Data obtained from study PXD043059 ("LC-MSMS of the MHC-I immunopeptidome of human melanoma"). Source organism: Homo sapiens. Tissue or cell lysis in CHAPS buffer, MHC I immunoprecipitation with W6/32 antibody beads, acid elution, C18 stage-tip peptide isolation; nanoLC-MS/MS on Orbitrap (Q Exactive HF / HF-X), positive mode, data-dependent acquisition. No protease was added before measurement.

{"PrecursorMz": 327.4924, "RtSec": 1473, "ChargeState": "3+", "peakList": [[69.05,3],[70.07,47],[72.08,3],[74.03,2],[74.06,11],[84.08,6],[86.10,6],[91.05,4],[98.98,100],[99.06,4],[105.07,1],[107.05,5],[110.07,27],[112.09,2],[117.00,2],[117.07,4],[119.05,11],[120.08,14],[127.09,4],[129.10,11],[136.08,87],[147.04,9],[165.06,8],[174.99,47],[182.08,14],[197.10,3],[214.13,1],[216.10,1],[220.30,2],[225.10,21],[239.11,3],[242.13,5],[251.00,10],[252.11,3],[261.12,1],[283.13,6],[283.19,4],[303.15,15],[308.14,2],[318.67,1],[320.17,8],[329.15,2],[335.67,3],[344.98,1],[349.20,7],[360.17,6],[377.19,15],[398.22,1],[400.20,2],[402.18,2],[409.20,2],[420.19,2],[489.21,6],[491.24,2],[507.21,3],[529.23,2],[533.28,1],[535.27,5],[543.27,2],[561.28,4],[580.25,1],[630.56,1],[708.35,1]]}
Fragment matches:
- y1, 182.08
- y2, 283.13
- y3, 420.19
- y4, 507.21
- y7 2+, 409.20
- b2, 320.17
- b3, 377.19
- b5, 561.28
- b7 2+, 400.20
- y3-H2O, 402.18
- y4-H2O, 489.21
- b2-NH3, 303.15
- b3-NH3, 360.17
- b5-H2O, 543.27
- a3, 349.20
- int(SH-CO), 197.10
- int(RG), 214.13
- int(SH), 225.10
- int(HT), 239.11
- int(RGPS), 398.22
- imm P, 70.07
- imm T, 74.06
- imm H, 110.07
- imm R-NH3, 112.09
- imm Y, 136.08
Putative peptide: YRGPSHTY - confident, 99%
Elemental formula: C44H61N13O13 | Theoretical neutral mass: 979.4512 Da | Error: +4.3 ppm | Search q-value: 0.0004 | Precursor neutral mass: 979.455 Da